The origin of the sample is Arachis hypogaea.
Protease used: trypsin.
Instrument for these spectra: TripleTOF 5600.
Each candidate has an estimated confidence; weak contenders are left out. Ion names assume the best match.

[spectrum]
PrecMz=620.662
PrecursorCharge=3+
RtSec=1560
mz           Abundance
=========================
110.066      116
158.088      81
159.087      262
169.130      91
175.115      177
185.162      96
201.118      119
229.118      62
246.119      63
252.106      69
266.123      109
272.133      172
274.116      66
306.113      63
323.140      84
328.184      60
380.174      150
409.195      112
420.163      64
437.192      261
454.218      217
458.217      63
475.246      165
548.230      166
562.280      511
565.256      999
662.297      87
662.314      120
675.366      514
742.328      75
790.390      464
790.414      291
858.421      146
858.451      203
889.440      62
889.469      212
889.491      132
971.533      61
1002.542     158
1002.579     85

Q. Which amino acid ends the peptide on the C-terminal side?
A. The residue is arginine (R).

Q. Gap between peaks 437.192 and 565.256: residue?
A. The gap is 128.064, which matches glutamine (Q), residue mass 128.059.

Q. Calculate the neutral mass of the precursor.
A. The value is 1858.964 Da, the product of (m/z − 1.00728) and 3.

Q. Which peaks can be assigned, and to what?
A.
b5: 565.26
y5: 675.37
y4: 562.28
y6: 790.39
b4: 437.19
a3: 272.13
b5-NH3: 548.23
y3: 475.25
y8: 1002.54
b7 2+: 380.17
b8: 858.42
a4: 409.20
b6: 662.30
b6-NH3 2+: 323.14
b7-NH3: 742.33
b4-NH3: 420.16
y3-NH3: 458.22
y7: 889.44
int(DL): 229.12

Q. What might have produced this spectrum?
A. NANHQPPVLVDLSWNR
Match confidence: 0.99